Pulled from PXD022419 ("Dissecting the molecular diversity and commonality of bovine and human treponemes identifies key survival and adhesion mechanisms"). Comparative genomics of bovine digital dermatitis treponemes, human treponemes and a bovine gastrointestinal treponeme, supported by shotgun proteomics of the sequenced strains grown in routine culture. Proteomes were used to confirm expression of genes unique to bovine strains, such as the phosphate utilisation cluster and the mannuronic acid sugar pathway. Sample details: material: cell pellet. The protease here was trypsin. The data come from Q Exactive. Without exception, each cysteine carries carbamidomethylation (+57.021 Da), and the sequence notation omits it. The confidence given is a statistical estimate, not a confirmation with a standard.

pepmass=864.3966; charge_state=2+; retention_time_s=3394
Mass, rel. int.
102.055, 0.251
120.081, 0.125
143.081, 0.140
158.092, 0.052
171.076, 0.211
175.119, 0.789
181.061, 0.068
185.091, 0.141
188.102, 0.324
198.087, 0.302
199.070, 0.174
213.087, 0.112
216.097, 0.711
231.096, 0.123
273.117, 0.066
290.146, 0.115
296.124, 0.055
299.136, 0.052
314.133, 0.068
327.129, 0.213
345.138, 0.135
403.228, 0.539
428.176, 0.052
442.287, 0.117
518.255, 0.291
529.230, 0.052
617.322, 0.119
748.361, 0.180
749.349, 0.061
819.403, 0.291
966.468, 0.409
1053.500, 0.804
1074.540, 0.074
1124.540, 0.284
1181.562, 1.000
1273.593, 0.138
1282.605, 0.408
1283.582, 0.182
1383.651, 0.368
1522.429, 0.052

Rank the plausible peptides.
NTETTGASFAMVDIDR
Confidence in the match: secure, 99%

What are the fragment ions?
y1 175.119
y2 290.146
y3 403.228
y4 518.255
y5 617.322
y6 748.361
y7 819.403
y8 966.468
y9 1053.500
y10 1124.540
y11 1181.562
y12 1282.605
y13 1383.651
b2 216.097
b3 345.138
y1-NH3 158.092
y2-NH3 273.117
b2-H2O 198.087
b2-NH3 199.070
b3-H2O 327.129
b4-H2O 428.176
a2 188.102
internal TE-H2O 213.087
internal TE 231.096
imm. E 102.055
imm. F 120.081

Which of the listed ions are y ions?
y1, y2, y3, y4, y5, y6, y7, y8, y9, y10, y11, y12 and y13.